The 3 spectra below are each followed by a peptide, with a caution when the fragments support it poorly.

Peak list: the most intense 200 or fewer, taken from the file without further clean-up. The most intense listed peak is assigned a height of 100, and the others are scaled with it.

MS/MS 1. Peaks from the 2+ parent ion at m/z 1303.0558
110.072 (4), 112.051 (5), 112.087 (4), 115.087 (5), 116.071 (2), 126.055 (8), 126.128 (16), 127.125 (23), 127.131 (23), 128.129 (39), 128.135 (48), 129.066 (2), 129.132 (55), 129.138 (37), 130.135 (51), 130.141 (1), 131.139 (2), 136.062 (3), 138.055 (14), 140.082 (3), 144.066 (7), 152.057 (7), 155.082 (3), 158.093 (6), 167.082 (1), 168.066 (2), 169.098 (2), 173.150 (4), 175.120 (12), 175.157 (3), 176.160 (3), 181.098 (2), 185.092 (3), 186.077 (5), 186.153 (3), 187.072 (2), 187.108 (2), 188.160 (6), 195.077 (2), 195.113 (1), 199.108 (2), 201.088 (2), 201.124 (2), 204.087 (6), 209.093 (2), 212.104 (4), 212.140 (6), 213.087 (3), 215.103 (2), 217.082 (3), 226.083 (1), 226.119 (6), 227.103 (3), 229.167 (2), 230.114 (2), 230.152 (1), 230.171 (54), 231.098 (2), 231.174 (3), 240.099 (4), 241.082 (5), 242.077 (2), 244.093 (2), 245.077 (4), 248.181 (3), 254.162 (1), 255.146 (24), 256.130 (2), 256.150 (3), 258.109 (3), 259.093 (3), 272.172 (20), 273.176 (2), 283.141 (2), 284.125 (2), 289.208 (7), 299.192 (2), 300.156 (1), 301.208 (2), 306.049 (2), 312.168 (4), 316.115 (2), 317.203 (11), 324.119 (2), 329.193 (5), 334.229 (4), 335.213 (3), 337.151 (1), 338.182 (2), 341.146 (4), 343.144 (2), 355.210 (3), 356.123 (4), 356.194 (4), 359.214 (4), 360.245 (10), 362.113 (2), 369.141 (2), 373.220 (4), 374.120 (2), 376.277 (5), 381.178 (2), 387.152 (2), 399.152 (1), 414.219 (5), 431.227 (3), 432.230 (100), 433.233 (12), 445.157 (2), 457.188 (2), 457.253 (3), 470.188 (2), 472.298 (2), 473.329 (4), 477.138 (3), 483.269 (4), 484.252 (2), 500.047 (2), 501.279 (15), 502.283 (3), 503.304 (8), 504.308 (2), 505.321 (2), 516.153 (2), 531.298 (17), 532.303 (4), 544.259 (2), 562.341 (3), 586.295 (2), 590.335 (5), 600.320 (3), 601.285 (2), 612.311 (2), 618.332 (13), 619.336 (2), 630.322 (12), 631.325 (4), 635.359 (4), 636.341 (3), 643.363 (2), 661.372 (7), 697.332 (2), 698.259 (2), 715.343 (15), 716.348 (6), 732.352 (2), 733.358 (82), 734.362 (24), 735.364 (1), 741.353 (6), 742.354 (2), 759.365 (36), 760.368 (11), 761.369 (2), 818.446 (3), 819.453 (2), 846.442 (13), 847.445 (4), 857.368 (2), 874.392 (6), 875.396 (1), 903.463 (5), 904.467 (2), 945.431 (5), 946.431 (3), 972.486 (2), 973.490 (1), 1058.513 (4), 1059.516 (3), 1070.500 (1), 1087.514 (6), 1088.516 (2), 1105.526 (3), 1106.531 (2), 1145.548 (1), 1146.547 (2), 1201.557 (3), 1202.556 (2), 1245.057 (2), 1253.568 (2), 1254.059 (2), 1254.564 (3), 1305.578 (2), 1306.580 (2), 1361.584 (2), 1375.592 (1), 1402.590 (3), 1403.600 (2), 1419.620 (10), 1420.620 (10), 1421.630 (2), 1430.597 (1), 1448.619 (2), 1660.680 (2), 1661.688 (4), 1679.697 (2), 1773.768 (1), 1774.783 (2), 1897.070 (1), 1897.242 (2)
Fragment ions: none made
Assignment: not identified

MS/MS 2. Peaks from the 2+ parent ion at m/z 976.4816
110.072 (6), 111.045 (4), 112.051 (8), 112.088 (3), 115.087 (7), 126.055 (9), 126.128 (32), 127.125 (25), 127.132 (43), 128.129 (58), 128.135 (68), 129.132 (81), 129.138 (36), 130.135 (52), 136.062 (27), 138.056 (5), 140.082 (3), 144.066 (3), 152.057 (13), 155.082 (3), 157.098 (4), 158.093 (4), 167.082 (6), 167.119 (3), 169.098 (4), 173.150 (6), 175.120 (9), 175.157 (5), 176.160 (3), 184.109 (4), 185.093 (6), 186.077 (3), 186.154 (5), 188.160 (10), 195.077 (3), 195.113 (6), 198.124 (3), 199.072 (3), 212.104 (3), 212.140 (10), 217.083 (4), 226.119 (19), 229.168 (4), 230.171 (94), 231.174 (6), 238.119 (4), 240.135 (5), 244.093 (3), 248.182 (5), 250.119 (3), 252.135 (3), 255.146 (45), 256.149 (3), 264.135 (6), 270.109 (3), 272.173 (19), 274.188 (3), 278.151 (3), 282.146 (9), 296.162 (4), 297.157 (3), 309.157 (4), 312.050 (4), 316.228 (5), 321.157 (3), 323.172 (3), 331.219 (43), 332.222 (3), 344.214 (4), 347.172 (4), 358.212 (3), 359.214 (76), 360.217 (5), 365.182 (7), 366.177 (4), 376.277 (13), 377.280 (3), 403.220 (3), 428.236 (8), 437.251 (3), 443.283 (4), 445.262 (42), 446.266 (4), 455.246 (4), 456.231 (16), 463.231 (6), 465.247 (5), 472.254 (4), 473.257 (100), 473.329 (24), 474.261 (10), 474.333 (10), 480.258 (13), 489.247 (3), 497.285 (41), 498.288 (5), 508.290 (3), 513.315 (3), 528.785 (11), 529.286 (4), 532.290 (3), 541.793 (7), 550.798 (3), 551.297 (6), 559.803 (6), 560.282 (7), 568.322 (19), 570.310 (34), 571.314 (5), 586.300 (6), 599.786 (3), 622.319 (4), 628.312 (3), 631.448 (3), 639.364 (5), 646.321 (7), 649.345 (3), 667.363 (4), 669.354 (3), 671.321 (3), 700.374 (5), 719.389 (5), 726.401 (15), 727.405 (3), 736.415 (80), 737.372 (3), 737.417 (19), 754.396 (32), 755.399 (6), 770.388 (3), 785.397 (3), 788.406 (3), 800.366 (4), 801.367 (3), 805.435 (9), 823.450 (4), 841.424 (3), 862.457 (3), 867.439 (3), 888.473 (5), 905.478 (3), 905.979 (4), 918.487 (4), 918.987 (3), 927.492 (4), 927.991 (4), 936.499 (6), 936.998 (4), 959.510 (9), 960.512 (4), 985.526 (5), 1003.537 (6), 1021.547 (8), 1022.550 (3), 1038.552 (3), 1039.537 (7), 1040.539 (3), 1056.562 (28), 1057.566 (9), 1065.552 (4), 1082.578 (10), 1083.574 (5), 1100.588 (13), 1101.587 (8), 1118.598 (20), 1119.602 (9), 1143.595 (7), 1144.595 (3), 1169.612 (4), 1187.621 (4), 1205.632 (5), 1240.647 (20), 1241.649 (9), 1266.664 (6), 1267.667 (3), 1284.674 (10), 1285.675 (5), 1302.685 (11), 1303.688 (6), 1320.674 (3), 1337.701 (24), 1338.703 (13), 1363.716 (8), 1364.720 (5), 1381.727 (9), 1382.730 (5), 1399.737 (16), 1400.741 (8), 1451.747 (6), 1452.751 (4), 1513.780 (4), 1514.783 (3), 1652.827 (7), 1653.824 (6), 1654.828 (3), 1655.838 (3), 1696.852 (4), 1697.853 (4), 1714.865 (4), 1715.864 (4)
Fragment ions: 112.088 is imm(R-NH3) | 126.128 is reporter ion | 127.125 is reporter ion | 127.132 is reporter ion | 128.129 is reporter ion | 128.135 is reporter ion | 129.132 is reporter ion | 129.138 is reporter ion | 130.135 is reporter ion | 157.098 is internal SP-CO | 158.093 is y1-NH3 | 167.082 is internal SP-H2O | 167.119 is internal PP-CO | 169.098 is internal PA | 175.120 is y1 | 184.109 is internal NP-CO | 185.093 is internal SP | 195.113 is internal PP | 198.124 is internal PQ-CO | 212.104 is internal NP | 226.119 is internal PQ | 230.171 is tag ion | 231.174 is tag ion iso1 | 240.135 is internal PAA | 255.146 is y2-NH3 | 256.149 is y2-NH3 iso1 | 272.173 is y2 | 278.151 is internal PPT-H2O | 296.162 is internal PPT | 297.157 is internal APQ | 309.157 is internal NPP | 323.172 is internal PQP | 331.219 is a1 | 332.222 is a1 iso1 | 359.214 is b1 | 360.217 is b1 iso1 | 403.220 is y8-H2O++ | 445.262 is a2 | 446.266 is a2 iso1 | 455.246 is b2-H2O | 456.231 is b2-NH3 | 465.247 is internal PAAPQ | 473.257 is b2 | 474.261 is b2 iso1 | 480.258 is y4-NH3 | 497.285 is y4 | 498.288 is y4 iso1 | 550.798 is y11-H2O++ | 551.297 is y5-NH3 | 559.803 is y11++ | 568.322 is y5 | 570.310 is b3 | 571.314 is b3 iso1 | 639.364 is y6 | 667.363 is b4 | 719.389 is y7-NH3 | 736.415 is y7 | 737.417 is y7 iso1 | 805.435 is y8-H2O | 823.450 is y8 | 927.492 is parent-H3PO4++ | 927.991 is parent-H3PO4++ iso1 | 1003.537 is y10-H2O | 1021.547 is y10 | 1022.550 is y10 iso1 | 1100.588 is y11-H2O | 1101.587 is y11-H2O iso1 | 1118.598 is y11 | 1119.602 is y11 iso1 | 1187.621 is y12-H3PO4 | 1284.674 is y13-H3PO4 | 1285.675 is y13-H3PO4 iso1 | 1381.727 is y14-H3PO4 | 1382.730 is y14-H3PO4 iso1
Assignment: (tmt)-ENPPS(ph)PPTSPAAPQPR, strong; alternatively (tmt)-ENPPSPPTS(ph)PAAPQPR, very weak
Modified residues: a TMT 6/10/11-plex tag on the N-terminus and phosphorylation on S5
Molecular formula: C79[13C]4H132N22[15N]O29P
Calculated mass: 1950.9403 Da
Source protein: Swi5-dependent recombination DNA repair protein 1 homolog (Sfr1, Q8BP27)
Taxon: Mus musculus

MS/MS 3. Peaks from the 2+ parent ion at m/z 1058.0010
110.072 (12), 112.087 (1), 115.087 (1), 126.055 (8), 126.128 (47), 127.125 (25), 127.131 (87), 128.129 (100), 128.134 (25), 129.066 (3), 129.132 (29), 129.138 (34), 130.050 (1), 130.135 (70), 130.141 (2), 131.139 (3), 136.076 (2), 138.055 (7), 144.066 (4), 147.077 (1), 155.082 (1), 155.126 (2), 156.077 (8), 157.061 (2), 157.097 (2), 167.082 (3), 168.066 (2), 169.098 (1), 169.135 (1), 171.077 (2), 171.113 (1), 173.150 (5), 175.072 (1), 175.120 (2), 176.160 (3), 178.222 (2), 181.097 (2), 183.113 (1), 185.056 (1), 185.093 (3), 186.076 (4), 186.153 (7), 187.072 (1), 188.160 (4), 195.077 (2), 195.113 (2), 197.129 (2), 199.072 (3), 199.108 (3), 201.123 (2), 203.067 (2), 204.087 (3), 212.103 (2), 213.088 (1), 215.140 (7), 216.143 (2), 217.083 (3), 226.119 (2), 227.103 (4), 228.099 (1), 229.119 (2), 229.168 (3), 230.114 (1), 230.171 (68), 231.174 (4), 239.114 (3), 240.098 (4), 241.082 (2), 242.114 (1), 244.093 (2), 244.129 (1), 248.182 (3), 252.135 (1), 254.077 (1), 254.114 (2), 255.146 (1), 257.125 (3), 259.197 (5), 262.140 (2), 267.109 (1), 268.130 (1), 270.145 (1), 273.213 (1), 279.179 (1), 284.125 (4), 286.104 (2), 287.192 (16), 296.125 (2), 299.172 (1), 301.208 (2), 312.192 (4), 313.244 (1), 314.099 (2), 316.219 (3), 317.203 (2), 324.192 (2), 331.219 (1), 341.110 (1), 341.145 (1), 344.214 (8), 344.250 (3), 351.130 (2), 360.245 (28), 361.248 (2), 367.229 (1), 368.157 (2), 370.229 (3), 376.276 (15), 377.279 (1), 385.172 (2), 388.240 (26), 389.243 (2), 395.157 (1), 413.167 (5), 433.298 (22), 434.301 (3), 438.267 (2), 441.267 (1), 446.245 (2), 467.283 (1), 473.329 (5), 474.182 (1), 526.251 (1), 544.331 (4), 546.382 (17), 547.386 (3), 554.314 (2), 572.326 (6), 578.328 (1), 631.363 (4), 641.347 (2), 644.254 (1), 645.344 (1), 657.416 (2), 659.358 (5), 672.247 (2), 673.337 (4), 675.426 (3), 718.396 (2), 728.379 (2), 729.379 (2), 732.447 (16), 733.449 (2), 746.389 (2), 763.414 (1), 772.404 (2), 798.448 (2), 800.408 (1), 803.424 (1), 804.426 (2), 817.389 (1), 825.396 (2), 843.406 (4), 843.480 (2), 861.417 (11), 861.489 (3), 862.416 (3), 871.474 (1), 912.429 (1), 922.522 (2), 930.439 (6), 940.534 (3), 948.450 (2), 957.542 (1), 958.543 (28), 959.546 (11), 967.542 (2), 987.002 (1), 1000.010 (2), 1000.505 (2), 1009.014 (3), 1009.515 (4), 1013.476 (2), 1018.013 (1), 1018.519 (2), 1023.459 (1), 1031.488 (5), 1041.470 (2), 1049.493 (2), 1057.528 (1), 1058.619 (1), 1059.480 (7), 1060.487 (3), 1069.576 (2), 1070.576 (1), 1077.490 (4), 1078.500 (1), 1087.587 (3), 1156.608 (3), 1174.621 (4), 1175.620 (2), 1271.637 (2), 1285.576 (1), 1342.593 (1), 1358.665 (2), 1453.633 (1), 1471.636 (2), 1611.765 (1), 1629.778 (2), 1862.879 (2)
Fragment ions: 126.128 is reporter ion | 127.125 is reporter ion | 127.131 is reporter ion | 128.129 is reporter ion | 128.134 is reporter ion | 129.132 is reporter ion | 129.138 is reporter ion | 130.135 is reporter ion | 130.141 is reporter ion | 131.139 is reporter ion | 147.077 is internal SS-CO | 157.061 is internal SS-H2O | 157.097 is internal PS-CO | 167.082 is internal PS-H2O | 171.113 is internal LG | 175.072 is internal SS | 181.097 is internal TP-H2O | 185.056 is internal SD-H2O | 185.093 is internal PS | 187.072 is internal EG | 199.108 is internal TP | 203.067 is internal SD | 227.103 is internal EP | 230.171 is tag ion | 231.174 is tag ion iso1 | 259.197 is a1 | 284.125 is internal PEG | 287.192 is b1 | 360.245 is a2 | 361.248 is a2 iso1 | 370.229 is b2-H2O | 376.276 is y1 | 377.279 is y1 iso1 | 388.240 is b2 | 389.243 is b2 iso1 | 413.167 is internal EPEG | 433.298 is y2 | 434.301 is y2 iso1 | 467.283 is b3-H2O | 474.182 is internal PSSSD | 526.251 is internal PEGEL | 544.331 is a4 | 546.382 is y3 | 547.386 is y3 iso1 | 554.314 is b4-H2O | 572.326 is b4 | 631.363 is a5 | 641.347 is b5-H2O | 657.416 is y4-H2O | 659.358 is b5 | 675.426 is y4 | 718.396 is a6 | 728.379 is b6-H2O | 729.379 is b6-H2O iso1 | 732.447 is y5 | 733.449 is y5 iso1 | 746.389 is b6 | 843.406 is b7-H2O | 843.480 is y6-H2O | 861.417 is b7 | 861.489 is y6 | 862.416 is b7 iso1 | 930.439 is b8-H3PO4 | 940.534 is y7-H2O | 958.543 is y7 | 959.546 is y7 iso1 | 1009.014 is parent-H3PO4++ | 1009.515 is parent-H3PO4++ iso1 | 1049.493 is parent-NH3++ | 1069.576 is y8-H2O | 1070.576 is y8-H2O iso1 | 1087.587 is y8 | 1156.608 is y9-H3PO4 | 1271.637 is y10-H3PO4 | 1285.576 is b11-H3PO4 | 1342.593 is b12-H3PO4 | 1358.665 is y11-H3PO4 | 1471.636 is b13-H3PO4 | 1629.778 is y14-H3PO4
Assignment: (tmt)-GTPSSSDS(ph)EPEGELGK(tmt), very strong
Modified residues: a TMT 6/10/11-plex tag on the N-terminus, phosphorylation on S8 and a TMT 6/10/11-plex tag on K16
Molecular formula: C79[13C]8H142N19[15N]2O37P
Calculated mass: 2113.9822 Da
Source protein: Hepatoma-derived growth factor-related protein 2 (Hdgfl2, Q3UMU9)
Taxon: Mus musculus

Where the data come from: The biological source of the sample is Mus musculus.